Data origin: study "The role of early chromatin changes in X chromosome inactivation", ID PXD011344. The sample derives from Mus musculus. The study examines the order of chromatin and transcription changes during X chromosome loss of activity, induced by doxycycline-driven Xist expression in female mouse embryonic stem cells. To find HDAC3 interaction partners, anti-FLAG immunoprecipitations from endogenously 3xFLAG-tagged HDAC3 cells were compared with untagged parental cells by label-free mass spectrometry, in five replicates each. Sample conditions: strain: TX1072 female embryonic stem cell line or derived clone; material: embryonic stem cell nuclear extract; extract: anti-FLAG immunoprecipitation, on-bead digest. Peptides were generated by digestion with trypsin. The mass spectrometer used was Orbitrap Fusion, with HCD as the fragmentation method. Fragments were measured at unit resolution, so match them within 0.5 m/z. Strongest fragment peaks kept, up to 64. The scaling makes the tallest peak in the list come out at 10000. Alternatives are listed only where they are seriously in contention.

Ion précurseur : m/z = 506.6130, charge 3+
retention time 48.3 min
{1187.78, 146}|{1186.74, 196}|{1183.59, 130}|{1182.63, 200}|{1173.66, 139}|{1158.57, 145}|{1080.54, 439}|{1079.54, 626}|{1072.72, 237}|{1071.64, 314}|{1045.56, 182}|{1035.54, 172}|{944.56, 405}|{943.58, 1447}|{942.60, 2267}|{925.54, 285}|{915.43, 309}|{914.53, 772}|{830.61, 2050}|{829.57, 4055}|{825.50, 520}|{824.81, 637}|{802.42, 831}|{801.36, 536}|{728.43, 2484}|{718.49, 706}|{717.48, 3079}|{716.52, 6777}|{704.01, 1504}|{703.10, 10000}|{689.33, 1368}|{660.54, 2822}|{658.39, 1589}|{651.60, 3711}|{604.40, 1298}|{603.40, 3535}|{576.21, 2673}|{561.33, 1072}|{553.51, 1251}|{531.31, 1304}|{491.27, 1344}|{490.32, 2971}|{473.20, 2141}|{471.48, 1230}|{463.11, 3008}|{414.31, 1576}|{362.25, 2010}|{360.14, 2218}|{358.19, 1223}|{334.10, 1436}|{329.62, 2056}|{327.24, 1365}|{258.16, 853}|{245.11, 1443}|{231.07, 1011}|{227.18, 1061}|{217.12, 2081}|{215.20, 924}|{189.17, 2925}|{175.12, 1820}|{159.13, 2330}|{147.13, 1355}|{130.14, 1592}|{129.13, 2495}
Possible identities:
#1 ICDDELILIKNTK [very high]
PTMs: none; Molecular formula: C66H116N16O22S; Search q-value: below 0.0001; Source protein: T-complex protein 1 subunit alpha (Tcp1, P11983); Protein's organism: Mus musculus; Precursor neutral mass: 1516.817 Da
Fragment matches: y1-H2O = 129.13; y1 = 147.13; a2 = 189.17; b2 = 217.12; y3 = 362.25; y8-H2O(2+) or y12-H2O(3+) = 463.11; y4-NH3 = 473.20; y4 = 490.32; b5 = 576.21; y5 = 603.40; y5 iso1 = 604.40; y11(2+) = 651.60; b6 = 689.33; y12(2+) = 703.10; y6 = 716.52; y6 iso1 = 717.48; b7 = 802.42; y7 = 829.57; y7 iso1 = 830.61; y8-NH3 = 925.54; y8 = 942.60; y8 iso1 = 943.58; y9 = 1071.64; y9 iso1 = 1072.72; y10 = 1186.74; y10 iso1 = 1187.78